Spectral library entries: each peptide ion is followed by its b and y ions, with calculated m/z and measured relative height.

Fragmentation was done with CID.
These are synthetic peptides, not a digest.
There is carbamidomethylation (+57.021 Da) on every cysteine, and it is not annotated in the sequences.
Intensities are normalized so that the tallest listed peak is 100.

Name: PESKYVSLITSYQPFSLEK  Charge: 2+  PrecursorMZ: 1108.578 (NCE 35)
314.13 2 b3+
389.24 2 y3+
442.23 11 b4+
476.27 8 y4+
605.29 11 b5+
623.34 3 y5+
684.86 1 b12++
704.36 33 b6+
720.39 63 y6+
756.90 2 y13++
791.39 18 b7+
806.44 3 y14++
848.45 11 y7+
870.95 1 b15++
887.97 4 y15++
904.48 35 b8+
952.01 3 y16++
971.00 3 b17++
995.53 34 y17++
1011.51 26 y8+
1017.56 54 b9+
1035.53 9 b18++
1060.05 3 y18++
1098.55 29 y9+
1118.61 7 b10+
1199.59 100 y10+
1205.64 14 b11+
1312.68 57 y11+
1368.70 13 b12+
1425.76 17 y12+
1496.76 35 b13+
1512.79 58 y13+
1593.82 2 b14+
1611.86 22 y14+
1740.88 4 b15+
1774.93 15 y15+
1827.92 2 b16+
1941.00 2 b17+

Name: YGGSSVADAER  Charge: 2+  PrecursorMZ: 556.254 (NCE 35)
175.12 14 y1+
221.09 20 b2+
278.11 16 b3+
304.16 10 y2+
330.67 2 y6++
365.15 26 b4+
374.19 2 y7++
375.20 73 y3+
446.21 14 y9++
452.18 11 b5+
474.72 6 y10++
490.23 57 y4+
551.25 1 b6+
561.26 29 y5+
622.28 9 b7+
660.33 82 y6+
737.31 14 b8+
747.36 100 y7+
808.35 4 b9+
834.40 25 y8+
891.42 56 y9+
937.39 9 b10+
948.44 31 y10+

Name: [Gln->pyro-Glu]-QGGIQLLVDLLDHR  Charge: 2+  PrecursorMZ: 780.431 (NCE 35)
226.08 3 b3+
312.18 35 y2+
339.17 20 b4+
427.20 14 y3+
467.22 35 b5+
490.78 4 y8++
540.29 23 y4+
547.32 6 y9++
580.31 100 b6+
611.35 3 y10++
653.37 39 y5+
667.89 40 y11++
693.39 54 b7+
696.40 6 y12++
724.91 33 y13++
768.40 72 y6+
792.46 13 b8+
867.47 87 y7+
907.49 2 b9+
980.55 50 y8+
1020.57 3 b10+
1093.64 26 y9+
1133.66 3 b11+
1221.69 9 y10+
1385.74 4 b13+

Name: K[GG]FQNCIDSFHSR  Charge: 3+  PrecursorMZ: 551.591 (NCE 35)
175.12 5 y1+
200.11 22 y3++
259.64 2 b3++
262.15 15 y2+
273.64 8 y4++
316.66 7 b4++
317.16 30 y5++
374.67 22 y6++
390.21 25 b2+
396.68 17 b5++
399.21 33 y3+
431.21 11 y7++
453.22 9 b6++
510.73 17 b7++
518.27 27 b3+
546.28 19 y4+
554.25 1 b8++
568.25 20 y9++
627.78 7 b9++
632.32 37 b4+
633.31 47 y5+
696.31 25 b10++
705.81 24 y11++
739.83 4 b11++
748.34 100 y6+
792.35 29 b5+
861.42 14 y7+
905.43 11 b6+
1020.46 6 b7+
1021.45 5 y8+
1107.49 2 b8+
1254.56 1 b9+

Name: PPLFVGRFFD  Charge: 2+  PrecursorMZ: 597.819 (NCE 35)
195.11 2 b2+
281.11 3 y2+
308.20 10 b3+
370.69 1 y6++
384.23 10 b7++
428.18 3 y3+
444.22 6 y7++
455.27 18 b4+
457.77 12 b8++
500.77 1 y8++
531.30 46 b9++
549.29 46 y9++
554.33 16 b5+
584.28 5 y4+
611.36 1 b6+
641.30 51 y5+
740.37 61 y6+
767.46 4 b7+
887.44 100 y7+
914.52 3 b8+
1000.53 36 y8+
1097.58 42 y9+

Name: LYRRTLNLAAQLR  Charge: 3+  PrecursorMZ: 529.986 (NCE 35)
175.12 18 y1+
217.13 1 b3++
244.15 1 y4++
277.15 2 b2+
279.67 2 y5++
288.20 13 y2+
295.18 6 b4++
336.21 2 y6++
345.71 5 b5++
393.24 25 y7++
402.25 73 b6++
416.26 14 y3+
433.26 6 b3+
449.78 3 y8++
459.27 20 b7++
487.30 48 y4+
500.30 5 y9++
515.81 71 b8++
551.33 14 b9++
558.34 50 y5+
578.35 17 y10++
586.85 24 b10++
589.36 5 b4+
650.88 100 b11++
656.40 5 y11++
671.42 30 y6+
690.40 4 b5+
707.42 57 b12++
737.93 4 y12++
785.46 21 y7+
803.49 13 b6+
898.55 5 y8+
999.59 2 y9+

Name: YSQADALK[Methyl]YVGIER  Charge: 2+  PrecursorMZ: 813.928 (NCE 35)
251.10 2 b2+
304.16 3 y2+
379.16 7 b3+
417.25 2 y3+
439.76 5 y7++
450.20 4 b4+
474.27 22 y4+
496.30 4 y8++
527.76 10 b9++
531.82 76 y9++
565.23 16 b5+
573.34 31 y5+
577.30 1 b10++
589.33 22 y10++
624.85 13 y11++
636.26 10 b6+
662.35 3 b12++
688.88 51 y12++
726.87 10 b13++
732.40 54 y13++
736.40 100 y6+
749.35 21 b7+
878.51 41 y7+
891.46 4 b8+
991.59 34 y8+
1054.52 20 b9+
1062.63 66 y9+
1153.59 20 b10+
1177.66 28 y10+
1210.61 3 b11+
1248.69 14 y11+
1323.69 5 b12+
1376.75 2 y12+
1452.74 16 b13+

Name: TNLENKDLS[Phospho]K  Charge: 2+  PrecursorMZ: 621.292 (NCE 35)
216.10 4 b2+
314.11 1 y2+
329.18 16 b3+
427.20 1 y3+
458.22 2 b4+
464.74 5 b8++
513.75 2 y8++
542.22 1 y4+
572.27 100 b5+
700.36 1 b6+
784.36 2 y6+
815.39 19 b7+
913.40 1 y7+
928.47 6 b8+
1026.49 1 y8+

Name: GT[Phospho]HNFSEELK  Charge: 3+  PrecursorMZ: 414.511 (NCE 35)
147.11 6 y1+
188.55 2 b3++
239.04 1 b2+
245.58 2 b4++
259.64 3 y4++
260.20 28 y2+
303.16 25 y5++
319.11 30 b5++
362.63 23 b6++
376.10 100 b3+
376.69 21 y6++
389.24 25 y3+
427.15 1 b7++
433.72 6 y7++
490.14 8 b4+
491.67 15 b8++
502.25 3 y8++
518.28 74 y4+
548.21 4 b9++
592.75 2 y9++
605.31 49 y5+
637.21 9 b5+
724.25 3 b6+

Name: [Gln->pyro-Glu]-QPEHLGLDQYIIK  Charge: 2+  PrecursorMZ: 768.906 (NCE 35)
260.20 10 y2+
373.28 6 y3+
379.70 2 b7++
437.21 2 b8++
446.76 18 y7++
475.19 44 b4+
501.24 3 b9++
536.34 10 y4+
582.77 22 b10++
588.28 39 b5+
600.34 13 y10++
639.31 5 b11++
645.30 18 b6+
664.40 35 y5+
695.85 3 b12++
713.39 3 y12++
758.38 16 b7+
779.43 14 y6+
873.41 44 b8+
892.51 11 y7+
949.54 100 y8+
1001.47 28 b9+
1062.62 30 y9+
1164.53 37 b10+
1277.62 53 b11+
1390.70 25 b12+

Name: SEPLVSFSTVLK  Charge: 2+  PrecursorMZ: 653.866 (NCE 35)
217.08 2 b2+
427.22 2 b4+
460.31 3 y4+
526.29 8 b5+
545.83 100 y10++
613.32 2 b6+
694.41 4 y6+
781.45 16 y7+
847.42 2 b8+
880.51 7 y8+
1090.65 11 y10+
1160.62 1 b11+

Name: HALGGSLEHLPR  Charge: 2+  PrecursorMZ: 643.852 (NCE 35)
209.10 27 b2+
262.13 1 b6++
272.17 15 y2+
322.19 9 b3+
379.21 4 b4+
383.20 3 b8++
385.26 10 y3+
426.24 1 y7++
436.23 6 b5+
454.75 3 y8++
483.26 6 y9++
508.27 3 b10++
522.31 22 y4+
523.26 10 b6+
539.80 15 y10++
556.80 4 b11++
575.32 45 y11++
636.35 9 b7+
651.36 6 y5+
764.44 10 y6+
765.39 19 b8+
851.47 10 y7+
902.45 12 b9+
908.49 15 y8+
965.52 73 y9+
1015.53 21 b10+
1078.60 100 y10+
1112.58 3 b11+
1149.64 12 y11+